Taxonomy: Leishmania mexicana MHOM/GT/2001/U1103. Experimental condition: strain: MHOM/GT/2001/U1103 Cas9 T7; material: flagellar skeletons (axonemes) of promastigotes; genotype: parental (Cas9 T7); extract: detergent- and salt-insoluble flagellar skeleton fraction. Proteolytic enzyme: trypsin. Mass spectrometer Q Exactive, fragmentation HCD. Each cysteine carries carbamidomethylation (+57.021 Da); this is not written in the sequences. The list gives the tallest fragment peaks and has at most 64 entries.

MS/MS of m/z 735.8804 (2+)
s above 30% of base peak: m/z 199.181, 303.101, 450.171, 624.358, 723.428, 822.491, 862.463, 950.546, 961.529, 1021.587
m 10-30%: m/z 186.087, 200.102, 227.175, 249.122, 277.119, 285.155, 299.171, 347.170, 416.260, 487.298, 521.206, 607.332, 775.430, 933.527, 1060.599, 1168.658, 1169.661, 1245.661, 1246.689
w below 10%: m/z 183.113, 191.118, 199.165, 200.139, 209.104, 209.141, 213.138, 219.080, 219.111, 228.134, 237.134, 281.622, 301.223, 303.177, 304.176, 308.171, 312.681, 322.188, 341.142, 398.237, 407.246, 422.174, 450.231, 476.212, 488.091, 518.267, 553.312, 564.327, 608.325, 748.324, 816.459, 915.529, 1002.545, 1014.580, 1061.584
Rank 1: (ac)-MEFAQVVHALQR
Conf.: firm, 99%
PTMs: acetylation on the N-terminus; Chemical formula: C65H103N19O18S; Calculated monoisotopic mass: 1469.7449 Da; Precursor error: +0.9 ppm; Share of listed intensity explained: 67%; Bonds covered: 9 of 11; Protein match: TOG domain-containing protein (LMXM_18_0820, E9ARL9); Measured neutral mass: 1469.746 Da
Marked peaks: b2 = 303.101, y6 = 723.428, y5 = 624.358, b3 = 450.171, y7 = 822.491, y8 = 950.546, y9 = 1021.587, y4 = 487.298, b4 = 521.206, internal AQV = 299.171, y10+i = 1169.661, y10 = 1168.658, internal EF = 277.119, y8-17 = 933.527, internal FAQ = 347.170, internal AQ = 200.102, internal EF-28 = 249.122, y5-17 = 607.332, y3 = 416.260, y2 = 303.177, internal VHA = 308.171, internal HA = 209.104, a3 = 422.174, internal VH = 237.134, internal AQVV = 398.237, internal QV-28 = 200.139, b6 = 748.324, internal FA-28 = 191.118, internal EFAQ = 476.212, internal QV = 228.134, internal FA = 219.111, internal HAL = 322.188, internal VH-28 = 209.141